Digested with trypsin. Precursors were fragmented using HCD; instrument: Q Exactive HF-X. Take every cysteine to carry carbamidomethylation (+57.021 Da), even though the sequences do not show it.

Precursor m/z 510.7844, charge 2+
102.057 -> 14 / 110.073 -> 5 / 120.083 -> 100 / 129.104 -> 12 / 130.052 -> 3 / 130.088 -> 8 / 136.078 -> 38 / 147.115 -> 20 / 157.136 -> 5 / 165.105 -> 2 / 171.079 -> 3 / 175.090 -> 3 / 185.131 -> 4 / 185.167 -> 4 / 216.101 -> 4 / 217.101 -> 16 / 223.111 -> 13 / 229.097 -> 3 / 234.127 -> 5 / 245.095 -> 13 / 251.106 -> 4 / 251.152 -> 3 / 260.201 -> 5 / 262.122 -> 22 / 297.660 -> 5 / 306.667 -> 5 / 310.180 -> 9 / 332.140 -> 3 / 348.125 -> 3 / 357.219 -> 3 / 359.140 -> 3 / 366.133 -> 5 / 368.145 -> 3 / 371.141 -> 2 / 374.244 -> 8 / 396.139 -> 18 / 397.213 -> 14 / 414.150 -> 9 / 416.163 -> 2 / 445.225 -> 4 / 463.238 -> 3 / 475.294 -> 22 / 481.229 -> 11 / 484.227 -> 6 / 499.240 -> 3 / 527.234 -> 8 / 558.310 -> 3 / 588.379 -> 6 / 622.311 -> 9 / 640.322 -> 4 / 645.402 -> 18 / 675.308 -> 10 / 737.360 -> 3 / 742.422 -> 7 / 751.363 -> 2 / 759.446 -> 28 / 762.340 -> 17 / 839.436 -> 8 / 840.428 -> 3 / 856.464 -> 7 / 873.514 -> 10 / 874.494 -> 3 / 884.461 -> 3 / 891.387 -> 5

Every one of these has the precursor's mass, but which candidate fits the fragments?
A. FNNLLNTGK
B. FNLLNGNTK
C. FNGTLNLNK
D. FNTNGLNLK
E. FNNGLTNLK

E: FNNGLTNLK. Number of matched b and y ions: 4 for A, 3 for B, 4 for C, 5 for D and 8 for E.

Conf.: very strong
Fragment ions: 120.083 is imm. F, 129.104 is y1-H2O, 130.088 is y1-NH3, 147.115 is y1, 216.101 is int. TN, 229.097 is int. NN, 234.127 is a2, 245.095 is b2-NH3, 260.201 is y2, 262.122 is b2, 357.219 is y3-NH3, 359.140 is b3-NH3, 374.244 is y3, 416.163 is b4-NH3, 475.294 is y4, 588.379 is y5, 645.402 is y6, 742.422 is y7-NH3, 759.446 is y7, 856.464 is y8-NH3
Probable second peptide in the scan: EM[Oxidation]HLLESYDSYK, charge 3, m/z 510.90; its peaks: 310.180 is y2, 397.213 is y3, 414.150 is b3, 527.234 is b4, 640.322 is b5, 675.308 is y5, 762.340 is y6, 891.387 is y7